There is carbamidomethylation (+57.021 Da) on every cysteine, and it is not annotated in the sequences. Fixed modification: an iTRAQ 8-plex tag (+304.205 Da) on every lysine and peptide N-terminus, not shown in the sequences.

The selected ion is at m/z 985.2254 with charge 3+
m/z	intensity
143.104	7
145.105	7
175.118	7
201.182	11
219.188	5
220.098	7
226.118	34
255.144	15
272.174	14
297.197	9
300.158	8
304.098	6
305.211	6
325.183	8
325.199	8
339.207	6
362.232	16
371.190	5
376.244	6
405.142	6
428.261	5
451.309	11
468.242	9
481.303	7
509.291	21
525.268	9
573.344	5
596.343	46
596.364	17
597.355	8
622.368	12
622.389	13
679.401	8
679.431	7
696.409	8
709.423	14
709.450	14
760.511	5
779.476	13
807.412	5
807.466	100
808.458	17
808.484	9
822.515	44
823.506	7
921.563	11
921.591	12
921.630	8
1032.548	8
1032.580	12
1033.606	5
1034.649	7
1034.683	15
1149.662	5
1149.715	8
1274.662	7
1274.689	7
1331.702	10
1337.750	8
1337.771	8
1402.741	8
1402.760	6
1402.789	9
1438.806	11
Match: GFLGQPQLEGALTGMDLVIIPAGVPR
ID confidence: 99%
Alternative assignments: -
PTMs: only the fixed ones
Formula: C127[13C]7H221N34[15N]O37S
Calculated monoisotopic mass: 2952.6414 Da
Explained intensity: 62%
Explained peaks: {"175.118": "y1", "226.118": "internal-QP", "255.144": "y2-NH3", "272.174": "y2", "300.158": "internal-LEG", "304.098": "internal-GMD", "305.211": "intact tag", "362.232": "b1", "371.190": "internal-QLE", "405.142": "internal-TGMD", "428.261": "y4", "468.242": "internal-PQLE", "481.303": "a2", "525.268": "internal-PQLEG", "596.343": "y6", "622.389": "b3", "679.401": "b4", "709.423": "y7", "779.476": "a5", "807.466": "b5", "822.515": "y8", "921.591": "y9", "1032.580": "b7", "1034.683": "y10", "1149.715": "y11", "1274.689": "b9", "1331.702": "b10", "1337.771": "y13", "1402.760": "b11", "1438.806": "y14"}

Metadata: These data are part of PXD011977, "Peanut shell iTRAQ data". Origin (species): Arachis hypogaea. Digested with trypsin. The instrument used was TripleTOF 5600.